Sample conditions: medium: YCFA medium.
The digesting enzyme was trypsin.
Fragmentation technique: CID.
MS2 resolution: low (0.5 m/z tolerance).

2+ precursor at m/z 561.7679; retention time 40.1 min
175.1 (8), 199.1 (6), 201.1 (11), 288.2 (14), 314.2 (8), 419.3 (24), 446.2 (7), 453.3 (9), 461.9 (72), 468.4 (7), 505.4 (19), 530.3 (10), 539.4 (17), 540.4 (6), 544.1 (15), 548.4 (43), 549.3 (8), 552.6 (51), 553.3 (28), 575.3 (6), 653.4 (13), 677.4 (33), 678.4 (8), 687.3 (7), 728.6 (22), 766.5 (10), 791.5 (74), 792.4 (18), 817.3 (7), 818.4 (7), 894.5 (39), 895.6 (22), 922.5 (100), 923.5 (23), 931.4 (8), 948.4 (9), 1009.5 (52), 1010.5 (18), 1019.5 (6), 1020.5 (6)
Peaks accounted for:
mz,ion
922.5,y7
791.5,y6
461.9,y7++
1009.5,y8
552.6,precursor-H2O++
548.4,y4
677.4,y5
419.3,y3
923.5,y7 isotope
505.4,y8++
1010.5,y8 isotope
792.4,y6 isotope
288.2,y2
201.1,b2
530.3,y4-H2O
948.4,b8
314.2,b3-H2O
931.4,b8-NH3
678.4,y5 isotope
175.1,y1
549.3,y4 isotope
817.3,b7-H2O
687.3,b6-NH3
446.2,b4
575.3,b5
Likeliest peptide: ISMNEEMIR
Posterior probability: 0.99
Other candidates: -
Chemical formula: C45H79N13O16S2
Calculated mass: 1121.5209 Da
Error: +0.3 ppm
Cleavages seen: 8 of 8
Species: Butyrivibrio fibrisolvens
Measured neutral mass: 1121.521 Da
Stretches of unproven order: none